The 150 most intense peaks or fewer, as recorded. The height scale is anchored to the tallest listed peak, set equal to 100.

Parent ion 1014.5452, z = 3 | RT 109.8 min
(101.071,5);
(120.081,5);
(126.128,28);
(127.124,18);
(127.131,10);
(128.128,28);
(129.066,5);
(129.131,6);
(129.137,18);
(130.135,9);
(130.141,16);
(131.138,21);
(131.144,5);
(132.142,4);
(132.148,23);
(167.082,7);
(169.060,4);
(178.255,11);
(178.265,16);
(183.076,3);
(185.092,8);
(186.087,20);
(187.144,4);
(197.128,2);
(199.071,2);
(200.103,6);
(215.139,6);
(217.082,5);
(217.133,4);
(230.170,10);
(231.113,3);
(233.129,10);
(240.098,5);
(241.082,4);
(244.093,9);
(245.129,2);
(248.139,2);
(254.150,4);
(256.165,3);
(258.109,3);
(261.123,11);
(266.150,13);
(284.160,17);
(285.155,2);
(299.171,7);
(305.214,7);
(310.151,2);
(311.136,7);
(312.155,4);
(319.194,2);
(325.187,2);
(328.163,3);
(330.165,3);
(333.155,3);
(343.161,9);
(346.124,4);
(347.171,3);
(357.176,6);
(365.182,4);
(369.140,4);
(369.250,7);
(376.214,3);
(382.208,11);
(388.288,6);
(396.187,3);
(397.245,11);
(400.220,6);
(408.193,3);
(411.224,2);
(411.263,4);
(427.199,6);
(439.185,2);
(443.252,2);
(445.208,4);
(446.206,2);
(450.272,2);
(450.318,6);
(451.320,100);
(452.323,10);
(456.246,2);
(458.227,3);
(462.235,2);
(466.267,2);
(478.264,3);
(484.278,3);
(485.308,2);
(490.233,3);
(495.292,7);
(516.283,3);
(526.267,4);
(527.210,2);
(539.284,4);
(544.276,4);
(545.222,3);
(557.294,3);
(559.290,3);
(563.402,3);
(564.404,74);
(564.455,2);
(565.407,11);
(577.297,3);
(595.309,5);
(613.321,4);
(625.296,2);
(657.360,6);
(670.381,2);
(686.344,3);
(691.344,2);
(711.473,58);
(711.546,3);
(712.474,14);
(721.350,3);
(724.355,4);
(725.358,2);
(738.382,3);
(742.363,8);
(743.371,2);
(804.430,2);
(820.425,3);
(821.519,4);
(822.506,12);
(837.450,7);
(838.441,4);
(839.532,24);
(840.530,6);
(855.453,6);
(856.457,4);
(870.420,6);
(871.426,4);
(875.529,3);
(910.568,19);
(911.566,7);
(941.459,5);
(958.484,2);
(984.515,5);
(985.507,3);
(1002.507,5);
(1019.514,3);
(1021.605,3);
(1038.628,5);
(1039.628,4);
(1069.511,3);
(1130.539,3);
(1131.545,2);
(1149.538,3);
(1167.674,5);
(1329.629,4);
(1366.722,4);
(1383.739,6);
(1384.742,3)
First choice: GQLTIDQVFPYPSVLSEEQAQFLK[+304.2071] (confidence 0.99)
Precursor mass error: +1.8 ppm | Intensity explained: 76% | Source protein: Very long-chain specific acyl-CoA dehydrogenase, mitochondrial (Acadvl, P50544)
Annotated peaks: 451.32 y1+, 564.40 y2+, 711.47 y3+, 839.53 y4+, 910.57 y5+, 1038.63 y6+, 1167.67 y7+, 1383.74 y9+, 186.09 b2+, 299.17 b3+, 400.22 b4+, 855.45 b8+, 821.52 y4-H2O+, 822.51 y4-NH3+, 1021.61 y6-NH3+, 1366.72 y9-NH3+, 169.06 b2-NH3+, 382.21 b4-H2O+, 495.29 b5-H2O+, 738.38 b7-H2O+, 837.45 b8-H2O+, 984.52 b9-H2O+, 985.51 b9-NH3+, 167.08 internal-PS-H2O, 185.09 internal-PS, 187.14 internal-LT-CO, 197.13 internal-LT-H2O, 199.07 internal-SE-H2O, 200.10 internal-QA, 215.14 internal-LT, 217.08 internal-SE, 217.13 internal-FP-CO, 233.13 internal-PY-CO, 240.10 internal-EQ-H2O, 244.09 internal-DQ, 245.13 internal-FP, 258.11 internal-EQ, 261.12 internal-PY, 266.15 internal-PSV-H2O, 284.16 internal-PSV, 312.16 internal-TID-H2O, 328.16 internal-QAQ, 330.17 internal-TID, 343.16 internal-DQV, 346.12 internal-SEE, 347.17 internal-AQF, 357.18 internal-IDQ, 397.25 internal-PSVL, 408.19 internal-FPY, 443.25 internal-LTID, 445.21 internal-PYPS, 456.25 internal-IDQV, 458.23 internal-TIDQ, 484.28 internal-PSVLS, 490.23 internal-DQVF, 544.28 internal-PYPSV, 613.32 internal-PSVLSE, 657.36 internal-PYPSVL, 101.07 imm Q, 120.08 imm F, 305.21 tag ion, 126.13 reporter, 127.12 reporter, 127.13 reporter, 128.13 reporter, 129.13 reporter, 129.14 reporter, 130.14 reporter, 130.14 reporter, 131.14 reporter, 131.14 reporter, 132.14 reporter, 132.15 reporter, 452.32 y1+ M+1, 565.41 y2+ M+1, 712.47 y3+ M+1, 840.53 y4+ M+1, 856.46 b8+ M+1, 911.57 y5+ M+1, 1039.63 y6+ M+1, 1384.74 y9+ M+1

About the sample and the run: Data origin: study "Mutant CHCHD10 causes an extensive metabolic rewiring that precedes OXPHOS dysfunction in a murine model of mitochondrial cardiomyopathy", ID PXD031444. Derived from Mus musculus. The sample: material: heart. The protein sample was treated with trypsin for digestion. The measurements used Orbitrap Fusion Lumos as the mass spectrometer and HCD for fragmentation.